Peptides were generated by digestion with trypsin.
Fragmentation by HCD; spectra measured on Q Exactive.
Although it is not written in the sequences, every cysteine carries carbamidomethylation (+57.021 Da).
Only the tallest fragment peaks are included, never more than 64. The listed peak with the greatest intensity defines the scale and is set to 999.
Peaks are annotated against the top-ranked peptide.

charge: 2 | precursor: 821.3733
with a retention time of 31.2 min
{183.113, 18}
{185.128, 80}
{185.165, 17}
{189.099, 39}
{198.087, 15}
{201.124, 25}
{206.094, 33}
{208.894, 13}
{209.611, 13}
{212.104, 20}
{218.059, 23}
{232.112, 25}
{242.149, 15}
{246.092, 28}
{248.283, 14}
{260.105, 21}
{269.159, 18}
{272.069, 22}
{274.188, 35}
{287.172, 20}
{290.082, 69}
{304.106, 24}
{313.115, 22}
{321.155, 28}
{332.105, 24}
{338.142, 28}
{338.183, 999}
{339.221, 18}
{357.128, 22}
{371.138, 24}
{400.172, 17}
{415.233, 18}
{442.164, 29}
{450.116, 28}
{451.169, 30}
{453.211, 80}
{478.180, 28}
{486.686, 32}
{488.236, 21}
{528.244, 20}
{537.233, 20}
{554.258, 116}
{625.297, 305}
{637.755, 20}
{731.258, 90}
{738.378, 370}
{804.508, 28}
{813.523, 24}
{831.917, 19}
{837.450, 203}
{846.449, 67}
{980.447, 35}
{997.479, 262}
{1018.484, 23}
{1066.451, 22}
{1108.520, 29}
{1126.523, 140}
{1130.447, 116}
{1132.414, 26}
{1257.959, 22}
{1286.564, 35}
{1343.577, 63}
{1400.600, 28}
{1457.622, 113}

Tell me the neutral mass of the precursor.
The neutral mass is 1640.732 Da, from (m/z − 1.00728) × 2.

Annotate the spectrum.
338.183 → y2
738.378 → y6
625.297 → y5
997.479 → y8
837.450 → y7
1126.523 → y9
554.258 → y4
1457.622 → y13
185.128 → b2
453.211 → y3
290.082 → int CE
1343.577 → y11
980.447 → y8-NH3
1286.564 → y10
1108.520 → y9-H2O
1400.600 → y12
450.116 → int CEC
321.155 → y2-NH3
232.112 → int CV-CO
332.105 → int GGGC
218.059 → int GC
272.069 → int CE-H2O
260.105 → int CV
537.233 → y4-NH3
242.149 → b3

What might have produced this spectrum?
ALGGGCECVLATDYR (confident, 99%)

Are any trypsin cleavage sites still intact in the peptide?
Zero.